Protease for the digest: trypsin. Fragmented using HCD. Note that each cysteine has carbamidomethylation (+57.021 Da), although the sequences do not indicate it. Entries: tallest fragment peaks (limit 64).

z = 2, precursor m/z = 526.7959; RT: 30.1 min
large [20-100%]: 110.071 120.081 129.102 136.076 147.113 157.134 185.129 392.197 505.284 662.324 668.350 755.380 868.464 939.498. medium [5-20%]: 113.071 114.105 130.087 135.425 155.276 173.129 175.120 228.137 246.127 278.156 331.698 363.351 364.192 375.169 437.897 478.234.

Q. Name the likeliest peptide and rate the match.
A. LAISYINMK
How sure: 99%

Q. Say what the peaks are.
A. {"147.11": "y1", "278.16": "y2", "392.20": "y3", "505.28": "y4", "668.35": "y5", "755.38": "y6", "868.46": "y7", "939.50": "y8", "185.13": "b2", "129.10": "y1-H2O", "130.09": "y1-NH3", "375.17": "y3-NH3", "157.13": "a2", "228.14": "int IN", "478.23": "int SYIN", "136.08": "imm Y"}

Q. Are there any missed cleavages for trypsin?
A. No.

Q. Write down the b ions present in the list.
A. b2.

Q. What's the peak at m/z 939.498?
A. The peak at m/z 939.498 comes from y8, that is, the last 8 residues (AISYINMK), charge 1+.